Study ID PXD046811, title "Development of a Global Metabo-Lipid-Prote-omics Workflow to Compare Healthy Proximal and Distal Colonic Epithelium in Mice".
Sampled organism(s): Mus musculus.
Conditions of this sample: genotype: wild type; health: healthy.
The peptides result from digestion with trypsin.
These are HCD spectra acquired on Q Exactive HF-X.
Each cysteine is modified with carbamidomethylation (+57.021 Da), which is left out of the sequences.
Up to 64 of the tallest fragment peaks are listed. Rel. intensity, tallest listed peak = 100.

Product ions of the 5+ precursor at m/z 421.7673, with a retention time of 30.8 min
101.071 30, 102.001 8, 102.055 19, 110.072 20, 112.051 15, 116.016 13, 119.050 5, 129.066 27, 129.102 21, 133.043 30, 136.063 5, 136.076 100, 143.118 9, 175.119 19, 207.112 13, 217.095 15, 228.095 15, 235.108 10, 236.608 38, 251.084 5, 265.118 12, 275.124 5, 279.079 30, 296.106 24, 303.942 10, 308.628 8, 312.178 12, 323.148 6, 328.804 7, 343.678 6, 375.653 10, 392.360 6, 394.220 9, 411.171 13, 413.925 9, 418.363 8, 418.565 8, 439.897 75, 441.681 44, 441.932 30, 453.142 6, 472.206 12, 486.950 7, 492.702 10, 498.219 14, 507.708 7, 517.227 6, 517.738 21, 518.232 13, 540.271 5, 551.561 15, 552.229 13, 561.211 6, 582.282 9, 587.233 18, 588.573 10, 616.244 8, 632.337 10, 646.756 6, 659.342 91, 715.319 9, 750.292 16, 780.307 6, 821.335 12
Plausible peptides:
1. CYECGEKGHYAYDCHR, very strong
PTMs: only the fixed ones; Intensity explained: 41%; Cleavages seen: 9 of 15; Residues the ladder does not order: C1-E3, G5-H9
Annotation: 102.06 (imm. E) | 110.07 (imm. H) | 133.04 (a1) | 136.08 (imm. Y) | 175.12 (y1) | 228.10 (y3-NH3++) | 236.61 (y3++) | 296.11 (a2) | 312.18 (y2) | 328.80 (y7+++) | 375.65 (y5++) | 411.17 (y6++) | 418.36 (parent-NH3^5) | 418.57 (parent-NH3^5 isotope) | 453.14 (b3) | 472.21 (y3) | 492.70 (y7++) | 498.22 (y12+++) | 551.56 (y13+++) | 552.23 (y8-H2O++) | 561.21 (b9++) | 587.23 (y4) | 750.29 (y5) | 821.34 (y6)